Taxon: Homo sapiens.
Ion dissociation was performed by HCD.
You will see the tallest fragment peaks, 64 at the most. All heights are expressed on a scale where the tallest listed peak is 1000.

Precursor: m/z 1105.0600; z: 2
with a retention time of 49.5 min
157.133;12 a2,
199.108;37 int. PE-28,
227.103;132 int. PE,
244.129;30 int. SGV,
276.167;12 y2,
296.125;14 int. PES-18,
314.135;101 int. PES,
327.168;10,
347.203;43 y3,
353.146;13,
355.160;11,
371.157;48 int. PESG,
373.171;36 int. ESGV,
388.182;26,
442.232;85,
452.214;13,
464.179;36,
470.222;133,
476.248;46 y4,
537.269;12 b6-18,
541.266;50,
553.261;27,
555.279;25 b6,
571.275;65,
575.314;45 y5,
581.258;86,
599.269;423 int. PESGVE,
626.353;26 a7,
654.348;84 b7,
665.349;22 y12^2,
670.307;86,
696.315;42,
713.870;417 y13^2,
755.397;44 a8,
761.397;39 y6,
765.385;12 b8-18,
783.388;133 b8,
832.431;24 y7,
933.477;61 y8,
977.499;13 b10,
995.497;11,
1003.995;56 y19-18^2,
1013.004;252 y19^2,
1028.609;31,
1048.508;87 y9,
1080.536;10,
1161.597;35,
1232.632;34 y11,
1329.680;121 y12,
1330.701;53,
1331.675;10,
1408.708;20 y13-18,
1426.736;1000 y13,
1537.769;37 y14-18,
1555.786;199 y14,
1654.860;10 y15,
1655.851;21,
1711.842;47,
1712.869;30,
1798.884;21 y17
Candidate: AIPESGVEPPALDTAWVEATR
ID confidence: 0.99
Mods: none; Elemental formula: C98H153N25O33; Mass error: -0.4 ppm; Intensity explained: 80%; Protein match: COP9 signalosome complex subunit 1 (GPS1, Q13098); Protein's organism: Homo sapiens; Order not shown by the fragments: A1-I2, P3-E4, S5-G6, A11-L12, T20-R21